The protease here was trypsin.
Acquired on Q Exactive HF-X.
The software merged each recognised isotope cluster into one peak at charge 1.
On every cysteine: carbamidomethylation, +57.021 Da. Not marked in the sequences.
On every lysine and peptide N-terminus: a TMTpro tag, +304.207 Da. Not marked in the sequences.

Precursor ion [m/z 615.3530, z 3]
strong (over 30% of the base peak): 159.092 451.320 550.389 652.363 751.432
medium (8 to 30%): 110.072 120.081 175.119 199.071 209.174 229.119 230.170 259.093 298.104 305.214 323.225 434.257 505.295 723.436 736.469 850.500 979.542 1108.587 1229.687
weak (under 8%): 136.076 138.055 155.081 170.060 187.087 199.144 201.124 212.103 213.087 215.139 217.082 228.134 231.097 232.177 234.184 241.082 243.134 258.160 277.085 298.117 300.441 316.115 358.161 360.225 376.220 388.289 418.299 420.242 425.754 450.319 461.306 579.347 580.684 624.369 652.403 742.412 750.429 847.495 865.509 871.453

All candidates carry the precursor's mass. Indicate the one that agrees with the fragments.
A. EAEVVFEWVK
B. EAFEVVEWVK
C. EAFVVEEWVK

C (EAFVVEEWVK).

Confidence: firm, 99%
Labelled peaks:
- 120.081: F immonium
- 159.092: W immonium
- 199.144: int VV
- 201.124: int VE-CO
- 229.119: int VE
- 231.097: int EE-CO
- 241.082: int EE-H2O
- 259.093: int EE
- 305.214: whole tag
- 358.161: int VEE
- 360.225: y3-NH3++
- 434.257: b1
- 451.320: y1
- 505.295: b2
- 550.389: y2
- 624.369: a3
- 652.363: b3
- 723.436: a4
- 736.469: y3
- 751.432: b4
- 847.495: y4-H2O
- 850.500: b5
- 865.509: y4
- 979.542: b6
- 1108.587: b7